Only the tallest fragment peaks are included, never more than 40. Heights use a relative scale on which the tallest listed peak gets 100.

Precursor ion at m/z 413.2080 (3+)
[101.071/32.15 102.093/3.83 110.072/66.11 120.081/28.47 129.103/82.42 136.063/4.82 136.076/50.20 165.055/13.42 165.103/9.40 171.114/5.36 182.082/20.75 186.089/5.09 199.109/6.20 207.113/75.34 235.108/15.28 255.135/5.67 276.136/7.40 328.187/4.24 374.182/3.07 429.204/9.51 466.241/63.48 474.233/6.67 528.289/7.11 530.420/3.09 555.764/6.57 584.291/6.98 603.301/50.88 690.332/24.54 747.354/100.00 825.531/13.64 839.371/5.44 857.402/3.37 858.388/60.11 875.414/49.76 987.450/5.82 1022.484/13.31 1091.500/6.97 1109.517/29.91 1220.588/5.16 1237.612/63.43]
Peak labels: y(1) +Y 182.082; y(4) +GRA 466.241; y(5) +H 603.301; y(6) +S 690.332; y(7) +G 747.354; y(7)^2+ 374.182; y(8) +Q 875.414; y(9) +F 1022.484; y(10) +S 1109.517; y(2)-18 235.108; y(8)-18 857.402; y(8)-17 858.388; y(8)-18^2+ 429.204; y(10)-18 1091.500; b(2)-17 199.109; b(4)-17 474.233; prec 1237.612; internal QG 186.089; internal FQ 276.136; Imm-Q 101.071; Imm-H 110.072; Imm-F 120.081; Imm-Y 136.076
Call: KSFQGSHGRAY (prob. 99%)
Modifications: none | Elemental formula: C54H80N18O16 | Theoretical neutral mass: 1236.6000 Da | Bond coverage: 8 of 10 | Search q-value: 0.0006 | Protein: Protein yippee-like 4 (YPEL4, Q96NS1) | Organism: Homo sapiens | Stretches of unproven order: G8-A10

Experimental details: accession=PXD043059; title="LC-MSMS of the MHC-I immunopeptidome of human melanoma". Sample from Homo sapiens. Recorded for this sample: extract: MHC class I immunoprecipitated peptides. No protease was used to prepare these peptides. MS used: orbitrap.